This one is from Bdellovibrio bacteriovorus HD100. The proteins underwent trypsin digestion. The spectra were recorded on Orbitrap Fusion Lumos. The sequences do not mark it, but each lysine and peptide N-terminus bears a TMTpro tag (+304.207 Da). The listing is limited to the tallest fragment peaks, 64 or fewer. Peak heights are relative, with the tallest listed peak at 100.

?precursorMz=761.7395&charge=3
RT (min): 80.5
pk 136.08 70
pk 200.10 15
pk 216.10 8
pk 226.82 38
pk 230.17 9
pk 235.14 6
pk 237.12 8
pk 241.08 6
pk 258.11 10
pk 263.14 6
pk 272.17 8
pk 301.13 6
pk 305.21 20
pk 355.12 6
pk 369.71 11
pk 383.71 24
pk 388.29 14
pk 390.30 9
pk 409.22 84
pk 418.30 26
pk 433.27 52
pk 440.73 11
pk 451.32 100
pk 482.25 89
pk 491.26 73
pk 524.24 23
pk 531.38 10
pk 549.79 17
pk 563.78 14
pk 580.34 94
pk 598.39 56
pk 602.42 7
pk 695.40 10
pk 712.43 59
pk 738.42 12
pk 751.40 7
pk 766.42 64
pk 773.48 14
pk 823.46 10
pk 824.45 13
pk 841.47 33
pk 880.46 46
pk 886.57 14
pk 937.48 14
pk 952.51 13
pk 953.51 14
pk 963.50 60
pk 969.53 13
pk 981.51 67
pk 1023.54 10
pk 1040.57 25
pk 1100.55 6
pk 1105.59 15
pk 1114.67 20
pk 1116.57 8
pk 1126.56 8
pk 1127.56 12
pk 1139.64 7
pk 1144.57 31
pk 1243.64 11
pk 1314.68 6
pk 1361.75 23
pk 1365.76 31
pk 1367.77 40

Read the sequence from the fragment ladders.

The 3+ precursor at m/z 761.7395 corresponds to a neutral mass of 2282.197 Da.

y series (read from the C-terminus; start 19.018, water plus a proton):
y1 451.32: +432.30 = K(+304.21)
y2 598.39: +147.07 = F
y3 712.43: +114.04 = N
y4 841.47: +129.04 = E
y5 969.53: +128.06 = Q
y6 1040.57: +71.04 = A
y7 1139.64: +99.07 = V
From the final y ion to the full peptide (MH+): 1143.56 = a gap, not read here

The b ions, taken from the N-terminus, build up from a proton (1.007):
b1 433.27: +432.26 = Q with the terminal +304.21
b2 580.34: +147.07 = F
b3 766.42: +186.08 = W
b4 880.46: +114.04 = N
b5 981.51: +101.05 = T
b6 1144.57: +163.06 = Y
b7 1243.64: +99.07 = V
b8 1314.68: +71.04 = A

The matched sequence, QFWNTYVAQENFK, has a theoretical mass of 2282.198 Da.

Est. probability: 0.99
Matched peaks: 136.08 imm. Y | 200.10 internal AQ | 216.10 internal NT | 235.14 internal YV-CO | 258.11 internal QE | 263.14 internal YV | 301.13 internal WN | 305.21 intact tag | 433.27 b1 | 451.32 y1 | 580.34 b2 | 598.39 y2 | 695.40 y3-NH3 | 712.43 y3 | 738.42 a3 | 766.42 b3 | 823.46 y4-H2O | 824.45 y4-NH3 | 841.47 y4 | 880.46 b4 | 952.51 y5-NH3 | 953.51 a5 | 963.50 b5-H2O | 969.53 y5 | 981.51 b5 | 1023.54 y6-NH3 | 1040.57 y6 | 1116.57 a6 | 1126.56 b6-H2O | 1139.64 y7 | 1144.57 b6 | 1243.64 b7 | 1314.68 b8